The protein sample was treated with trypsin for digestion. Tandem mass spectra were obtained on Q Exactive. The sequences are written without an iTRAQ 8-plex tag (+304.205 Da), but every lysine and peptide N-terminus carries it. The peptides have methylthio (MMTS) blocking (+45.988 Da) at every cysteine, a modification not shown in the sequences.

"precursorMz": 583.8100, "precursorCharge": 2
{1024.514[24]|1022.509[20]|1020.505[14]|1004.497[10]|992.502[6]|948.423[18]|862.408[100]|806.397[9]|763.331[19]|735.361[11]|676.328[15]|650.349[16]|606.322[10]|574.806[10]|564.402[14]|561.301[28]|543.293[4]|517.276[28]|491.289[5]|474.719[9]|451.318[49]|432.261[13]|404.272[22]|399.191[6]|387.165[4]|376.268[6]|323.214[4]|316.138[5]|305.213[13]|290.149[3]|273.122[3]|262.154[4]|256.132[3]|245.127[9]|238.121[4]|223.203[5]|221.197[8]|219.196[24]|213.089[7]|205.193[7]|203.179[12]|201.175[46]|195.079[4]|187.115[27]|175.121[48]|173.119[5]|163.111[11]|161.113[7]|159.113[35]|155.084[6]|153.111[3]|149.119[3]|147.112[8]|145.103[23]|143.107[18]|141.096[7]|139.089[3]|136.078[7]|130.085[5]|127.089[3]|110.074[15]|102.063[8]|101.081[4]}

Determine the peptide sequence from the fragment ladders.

Precursor neutral mass is 1165.605 Da (m/z 583.8100, charge state 2+).

Stepping through the y ions from the C-terminus, beginning from water plus a proton (19.018):
y1 175.121: +156.103 = R
y2 262.154: +87.033 = S
y4 432.261: +170.107 = a gap consistent with A + V, or G + L/I
y5 561.301: +129.040 = E
y6 676.328: +115.027 = D
From the end of the y ladder to the whole peptide (MH+): 490.28 = W with the terminal +304.21

From a start of one proton (1.007), the b ions read from the N-terminal end:
b1 491.289: +490.282 = W with the terminal +304.21
b2 606.322: +115.033 = D
b3 735.361: +129.039 = E
b4 806.397: +71.036 = A
b6 992.502: +186.105 = a gap consistent with S + V
What remains between the final b ion and the whole peptide (MH+, less water)? 156.10 = R

The complement of y 262.154 lies 99.07 from b 806.397: V

matched_peptide = WDEAVSR; calculated_mass = 1165.603 Da.

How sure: 99%
Ion assignments:
- 175.121: y1
- 245.127: y2-17
- 262.154: y2
- 305.213: intact tag
- 432.261: y4
- 491.289: b1
- 543.293: y5-18
- 561.301: y5
- 574.806: parent-18^2+
- 606.322: b2
- 676.328: y6
- 735.361: b3
- 806.397: b4
- 992.502: b6